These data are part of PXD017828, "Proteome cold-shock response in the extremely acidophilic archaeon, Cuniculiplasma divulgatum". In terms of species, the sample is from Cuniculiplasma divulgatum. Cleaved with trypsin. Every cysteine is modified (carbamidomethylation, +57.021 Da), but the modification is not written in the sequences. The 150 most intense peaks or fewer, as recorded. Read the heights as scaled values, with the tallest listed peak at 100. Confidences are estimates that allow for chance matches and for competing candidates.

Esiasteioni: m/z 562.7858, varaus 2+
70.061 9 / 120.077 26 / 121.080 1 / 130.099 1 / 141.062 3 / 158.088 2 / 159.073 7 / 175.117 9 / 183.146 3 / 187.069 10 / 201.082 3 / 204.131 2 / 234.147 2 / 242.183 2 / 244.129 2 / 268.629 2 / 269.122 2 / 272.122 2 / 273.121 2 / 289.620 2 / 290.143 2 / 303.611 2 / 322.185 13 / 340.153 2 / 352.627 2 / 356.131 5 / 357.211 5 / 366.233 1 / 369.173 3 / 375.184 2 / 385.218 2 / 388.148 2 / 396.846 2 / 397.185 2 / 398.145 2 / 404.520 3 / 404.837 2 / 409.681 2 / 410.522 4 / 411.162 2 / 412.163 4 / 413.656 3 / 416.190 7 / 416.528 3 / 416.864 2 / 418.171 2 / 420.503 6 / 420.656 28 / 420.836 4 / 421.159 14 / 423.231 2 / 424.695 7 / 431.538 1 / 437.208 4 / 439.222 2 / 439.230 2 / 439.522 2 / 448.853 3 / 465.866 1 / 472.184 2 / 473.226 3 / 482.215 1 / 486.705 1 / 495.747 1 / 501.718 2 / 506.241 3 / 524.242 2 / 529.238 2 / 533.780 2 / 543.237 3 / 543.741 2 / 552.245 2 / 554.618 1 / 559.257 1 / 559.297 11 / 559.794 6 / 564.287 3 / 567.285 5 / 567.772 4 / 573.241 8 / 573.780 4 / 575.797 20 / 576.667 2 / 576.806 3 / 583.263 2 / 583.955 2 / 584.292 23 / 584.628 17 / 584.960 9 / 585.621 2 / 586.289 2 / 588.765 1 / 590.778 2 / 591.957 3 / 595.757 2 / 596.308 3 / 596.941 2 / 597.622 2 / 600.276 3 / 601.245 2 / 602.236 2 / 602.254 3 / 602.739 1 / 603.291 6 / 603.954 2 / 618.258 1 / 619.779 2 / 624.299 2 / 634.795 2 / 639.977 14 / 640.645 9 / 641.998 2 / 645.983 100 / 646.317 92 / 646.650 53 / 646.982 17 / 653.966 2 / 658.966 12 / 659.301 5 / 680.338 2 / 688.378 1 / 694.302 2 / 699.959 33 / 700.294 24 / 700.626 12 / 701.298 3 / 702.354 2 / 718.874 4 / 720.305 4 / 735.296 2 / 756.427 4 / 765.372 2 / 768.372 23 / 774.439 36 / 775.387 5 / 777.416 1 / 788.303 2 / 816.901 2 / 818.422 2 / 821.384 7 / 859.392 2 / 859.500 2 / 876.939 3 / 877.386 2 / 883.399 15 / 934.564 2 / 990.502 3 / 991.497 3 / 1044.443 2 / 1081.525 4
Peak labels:
* 120.077 = imm F
* 121.080 = imm F+i
* 158.088 = y1-NH3
* 175.117 = y1
* 242.183 = b2
* 322.185 = y2
* 357.211 = b3
* 437.208 = y3
* 506.241 = y8²⁺
* 600.276 = y4
* 768.372 = y6
* 883.399 = y7
Suggested sequence: LKDPAYDFR - 90%
Mods: none | Monoisotopic mass: 1123.5662 Da | Precursor error: -8.1 ppm | Cleavages seen: 7 of 8 | Organism: Cuniculiplasma divulgatum | Measured neutral mass: 1123.557 Da | Order not fixed by the main ion series: P4-A5